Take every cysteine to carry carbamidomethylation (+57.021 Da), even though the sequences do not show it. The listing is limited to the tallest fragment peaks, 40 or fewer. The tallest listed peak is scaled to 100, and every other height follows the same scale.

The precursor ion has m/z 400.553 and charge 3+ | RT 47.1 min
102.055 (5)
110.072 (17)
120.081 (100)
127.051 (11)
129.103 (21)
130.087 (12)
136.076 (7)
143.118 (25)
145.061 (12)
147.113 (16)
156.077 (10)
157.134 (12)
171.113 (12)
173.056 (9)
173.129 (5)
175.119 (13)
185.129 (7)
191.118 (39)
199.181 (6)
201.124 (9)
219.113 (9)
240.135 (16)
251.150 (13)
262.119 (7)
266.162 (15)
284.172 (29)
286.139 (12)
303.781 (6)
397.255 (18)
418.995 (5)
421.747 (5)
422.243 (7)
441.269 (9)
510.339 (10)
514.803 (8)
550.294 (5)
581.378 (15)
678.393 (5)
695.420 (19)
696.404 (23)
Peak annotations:
120.081,imm F
191.118,int AF-CO
284.172,y2
143.118,int GL-CO
696.404,y6
129.103,y1-H2O
397.255,y3
110.072,imm H
147.113,y1
581.378,y5
266.162,y2-H2O
251.150,int IH
171.113,int GL
157.134,int LA-CO
145.061,a2
130.087,y1-NH3
286.139,b3
510.339,y4
173.056,b2
219.113,int AF
422.243,y7^2
185.129,int LA
Proposed sequence: DGLAFN(deam)AIIHK
ID confidence: strong, 90%
Calculated monoisotopic mass: 1198.6346 Da | Matched intensity: 74% | Bond coverage: 9 of 10 | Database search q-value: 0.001 | Observed mass: 1198.637 Da

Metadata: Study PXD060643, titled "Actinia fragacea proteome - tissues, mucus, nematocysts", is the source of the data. Organism of origin: Actinia fragacea. Sample details: extract: SDT buffer protein extract, trypsin digest. Protease: trypsin. Instrument = Q Exactive HF; fragmentation = HCD.